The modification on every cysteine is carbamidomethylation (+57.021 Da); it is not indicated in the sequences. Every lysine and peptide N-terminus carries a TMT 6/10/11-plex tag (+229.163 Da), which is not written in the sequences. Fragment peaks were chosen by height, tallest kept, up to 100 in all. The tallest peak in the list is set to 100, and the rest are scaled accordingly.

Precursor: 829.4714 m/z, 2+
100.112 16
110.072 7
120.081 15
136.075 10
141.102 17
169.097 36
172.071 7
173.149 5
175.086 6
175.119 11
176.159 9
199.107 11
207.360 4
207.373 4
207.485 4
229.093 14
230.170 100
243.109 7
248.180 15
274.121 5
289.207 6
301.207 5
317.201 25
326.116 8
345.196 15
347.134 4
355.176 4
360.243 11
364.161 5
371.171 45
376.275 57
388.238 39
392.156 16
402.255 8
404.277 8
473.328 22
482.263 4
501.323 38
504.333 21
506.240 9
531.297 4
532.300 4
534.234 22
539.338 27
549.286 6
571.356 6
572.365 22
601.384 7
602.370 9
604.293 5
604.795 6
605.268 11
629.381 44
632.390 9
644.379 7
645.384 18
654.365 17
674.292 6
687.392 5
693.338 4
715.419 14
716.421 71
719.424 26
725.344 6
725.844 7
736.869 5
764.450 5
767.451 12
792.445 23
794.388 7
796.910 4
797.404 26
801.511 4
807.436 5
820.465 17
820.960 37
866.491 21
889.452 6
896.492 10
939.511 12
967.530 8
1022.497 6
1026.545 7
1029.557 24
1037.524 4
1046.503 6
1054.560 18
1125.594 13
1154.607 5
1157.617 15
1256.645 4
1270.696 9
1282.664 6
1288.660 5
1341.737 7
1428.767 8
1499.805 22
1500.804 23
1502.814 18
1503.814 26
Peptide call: SALQYFSQQK (prob. 99%)
Calculated mass: 1656.9241 Da | Precursor error: +2.5 ppm | Explained intensity: 43% | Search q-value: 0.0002 | Observed mass: 1656.928 Da
Matched peaks:
- immonium F, 120.081
- immonium Y, 136.075
- cleaved tag, 230.170
- a1, 289.207
- b1, 317.201
- a2, 360.243
- y1, 376.275
- b2, 388.238
- a3, 473.328
- b3, 501.323
- y2, 504.333
- a4, 601.384
- b4, 629.381
- y3, 632.390
- y4, 719.424
- a5, 764.450
- b5, 792.445
- parent-H2O++, 820.465
- parent-NH3++, 820.960
- y5, 866.491
- b6, 939.511
- b7, 1026.545
- y6, 1029.557
- b8, 1154.607
- y7, 1157.617
- y8, 1270.696
- b9, 1282.664
- y9, 1341.737

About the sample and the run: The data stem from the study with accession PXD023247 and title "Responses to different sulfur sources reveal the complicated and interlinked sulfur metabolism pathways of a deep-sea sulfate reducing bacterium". The biological material was derived from Oceanidesulfovibrio marinus. The sample: run type: fraction series; strain: CS1; material: cells. Protease used: trypsin. Tandem mass spectra were obtained on Q Exactive Plus by means of HCD fragmentation.